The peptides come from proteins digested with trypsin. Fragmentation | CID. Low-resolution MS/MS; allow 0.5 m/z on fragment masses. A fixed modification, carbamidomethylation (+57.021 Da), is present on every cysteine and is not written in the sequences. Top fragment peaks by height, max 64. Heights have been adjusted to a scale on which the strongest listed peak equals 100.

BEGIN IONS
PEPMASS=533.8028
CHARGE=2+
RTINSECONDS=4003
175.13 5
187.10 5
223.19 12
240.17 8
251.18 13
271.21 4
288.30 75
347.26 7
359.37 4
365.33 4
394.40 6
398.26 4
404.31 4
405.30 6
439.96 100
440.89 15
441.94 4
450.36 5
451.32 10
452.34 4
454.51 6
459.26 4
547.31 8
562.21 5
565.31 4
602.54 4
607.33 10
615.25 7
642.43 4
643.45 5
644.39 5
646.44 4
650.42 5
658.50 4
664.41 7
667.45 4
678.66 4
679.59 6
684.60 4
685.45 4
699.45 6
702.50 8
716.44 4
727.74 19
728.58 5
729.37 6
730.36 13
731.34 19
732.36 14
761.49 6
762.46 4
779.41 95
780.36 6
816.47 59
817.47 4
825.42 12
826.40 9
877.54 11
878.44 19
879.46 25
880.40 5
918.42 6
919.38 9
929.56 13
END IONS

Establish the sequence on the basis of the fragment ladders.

The precursor is at m/z 533.8028, its charge is 2+, and its neutral mass is 1065.591 Da.

y series read C-terminus first; origin at water plus a proton (19.018):
y1 175.13: +156.11 = R
y2 288.30: +113.17 = L/I
y? 702.50: +414.20 = unidentified residues
y? 816.47: +113.97 = N
y? 929.56: +113.09 = L/I
MH+ minus the last y ion: 137.04 = H

b ions in order from the N-terminus, measured from a proton (1.007):
b2 251.18: +250.17 = a gap, perhaps H + L/I, or S + Y
b3 365.33: +114.15 = N
b5 565.31: +199.98 = a gap, perhaps A + E, or L/I + S, or T + V
b6 664.41: +99.10 = V
b7 779.41: +115.00 = D
From the last b ion to the whole peptide (MH+ - H2O): 269.18 = a gap, perhaps L/I + R

Combined: HLN<199.98>VDLR. These steps give only the mass of each gap. Any L could be I.

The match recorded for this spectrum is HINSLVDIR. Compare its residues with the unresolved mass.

Gap 199.98 -> SL (200.116)
The peptide's calculated mass is 1065.593 Da.

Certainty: 0.99
Explained peaks:
175.13: y1+
223.19: a2+
251.18: b2+
271.21: y2-NH3+
288.30: y2+
347.26: b3-H2O+
365.33: b3+
547.31: b5-H2O+
565.31: b5+
646.44: b6-H2O+
664.41: b6+
702.50: y6+
761.49: b7-H2O+
779.41: b7+
780.36: b7+ isotope
816.47: y7+
817.47: y7+ isotope
929.56: y8+